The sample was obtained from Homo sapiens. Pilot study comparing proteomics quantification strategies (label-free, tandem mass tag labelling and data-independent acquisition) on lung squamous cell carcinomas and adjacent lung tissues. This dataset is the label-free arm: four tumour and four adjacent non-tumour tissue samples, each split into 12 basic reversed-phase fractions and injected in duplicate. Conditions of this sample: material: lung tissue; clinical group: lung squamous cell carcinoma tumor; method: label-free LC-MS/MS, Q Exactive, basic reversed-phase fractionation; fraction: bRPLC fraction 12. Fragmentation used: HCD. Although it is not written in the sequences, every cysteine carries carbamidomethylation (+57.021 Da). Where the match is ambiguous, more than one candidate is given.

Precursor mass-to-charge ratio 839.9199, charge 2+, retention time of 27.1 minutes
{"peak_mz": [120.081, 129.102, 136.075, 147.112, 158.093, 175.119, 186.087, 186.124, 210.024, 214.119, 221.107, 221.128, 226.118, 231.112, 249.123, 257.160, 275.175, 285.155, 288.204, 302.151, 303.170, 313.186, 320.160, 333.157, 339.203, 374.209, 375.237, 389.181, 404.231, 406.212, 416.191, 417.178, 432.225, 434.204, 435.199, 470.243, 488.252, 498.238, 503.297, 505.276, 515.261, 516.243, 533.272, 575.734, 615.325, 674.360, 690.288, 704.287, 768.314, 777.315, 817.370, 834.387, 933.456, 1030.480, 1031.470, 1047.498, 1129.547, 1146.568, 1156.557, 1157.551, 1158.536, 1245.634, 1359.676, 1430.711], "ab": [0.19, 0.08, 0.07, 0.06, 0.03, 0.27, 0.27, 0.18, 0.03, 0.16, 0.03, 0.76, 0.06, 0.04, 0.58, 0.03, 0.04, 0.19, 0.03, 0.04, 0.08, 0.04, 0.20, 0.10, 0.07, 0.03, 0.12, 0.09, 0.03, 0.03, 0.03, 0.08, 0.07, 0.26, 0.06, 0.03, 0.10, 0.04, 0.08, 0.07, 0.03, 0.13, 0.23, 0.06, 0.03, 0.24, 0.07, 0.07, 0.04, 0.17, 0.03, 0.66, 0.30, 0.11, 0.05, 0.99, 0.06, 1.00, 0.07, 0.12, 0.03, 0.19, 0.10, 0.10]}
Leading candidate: TFANVVNVCGNQSIR (prob. 0.99)
Molecular formula: C70H115N23O23S; Precursor error: -0.3 ppm; Matched intensity: 83%; Bonds covered: 12 of 14; Protein match: Eosinophil cationic protein (RNASE3, P12724); Position in protein: 74-88; Species: Homo sapiens; Neutral mass: 1677.825 Da
Marked peaks: 175.119 = y1; 288.204 = y2; 375.237 = y3; 503.297 = y4; 674.360 = y6; 834.387 = y7; 933.456 = y8; 1047.498 = y9; 1146.568 = y10; 1245.634 = y11; 1359.676 = y12; 1430.711 = y13; 249.123 = b2; 320.160 = b3; 434.204 = b4; 533.272 = b5; 158.093 = y1-NH3; 817.370 = y7-NH3; 1030.480 = y9-NH3; 1129.547 = y10-NH3; 231.112 = b2-H2O; 302.151 = b3-H2O; 416.191 = b4-H2O; 417.178 = b4-NH3; 515.261 = b5-H2O; 516.243 = b5-NH3; 1158.536 = b11-H2O; 221.128 = a2; 505.276 = a5; 186.087 = internal-AN; 186.124 = internal-NV-CO; 214.119 = internal-NV; 285.155 = internal-ANV; 313.186 = internal-NVV; 333.157 = internal-FAN; 432.225 = internal-FANV; 120.081 = Imm-F